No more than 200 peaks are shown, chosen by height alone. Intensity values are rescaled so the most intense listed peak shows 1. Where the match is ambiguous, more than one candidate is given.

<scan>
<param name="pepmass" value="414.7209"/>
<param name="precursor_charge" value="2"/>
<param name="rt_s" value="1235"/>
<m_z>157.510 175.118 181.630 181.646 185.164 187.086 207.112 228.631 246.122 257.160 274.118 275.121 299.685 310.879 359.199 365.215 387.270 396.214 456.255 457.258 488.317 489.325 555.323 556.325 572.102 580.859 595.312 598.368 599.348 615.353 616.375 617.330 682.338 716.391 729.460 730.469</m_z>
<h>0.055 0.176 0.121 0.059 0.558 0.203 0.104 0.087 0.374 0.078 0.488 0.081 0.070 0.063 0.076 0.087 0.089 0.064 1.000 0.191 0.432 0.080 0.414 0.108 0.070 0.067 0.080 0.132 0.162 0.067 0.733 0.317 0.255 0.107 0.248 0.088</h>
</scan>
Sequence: SWVPPSR (confidence 95%)
Modifications: none; Chemical formula: C38H57N11O10; Monoisotopic mass: 827.4290 Da; Precursor mass error: -2.1 ppm; Matched intensity: 41%; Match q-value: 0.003; Observed mass: 827.427 Da; Residues the ladder does not order: S1-W2, P5-S6
Ion assignments: 175.118 y1, 228.631 y4++, 246.122 a2, 274.118 b2, 275.121 b2 isotope, 359.199 y3, 456.255 y4, 457.258 y4 isotope, 555.323 y5, 556.325 y5 isotope

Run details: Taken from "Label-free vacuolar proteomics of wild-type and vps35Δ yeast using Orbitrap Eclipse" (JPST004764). The material is from Saccharomyces cerevisiae. Vacuole isolation from stationary-phase cells; digestion with the Preomics iST kit; label-free DDA on an Orbitrap Eclipse with FAIMS (-45/-65 V); Proteome Discoverer search against UniProt yeast, 1% FDR. The sample: strain: BY4741; material: isolated vacuoles; genotype: wild type; time: stationary phase. The protein sample was treated with trypsin for digestion. Setup: Orbitrap Eclipse, HCD.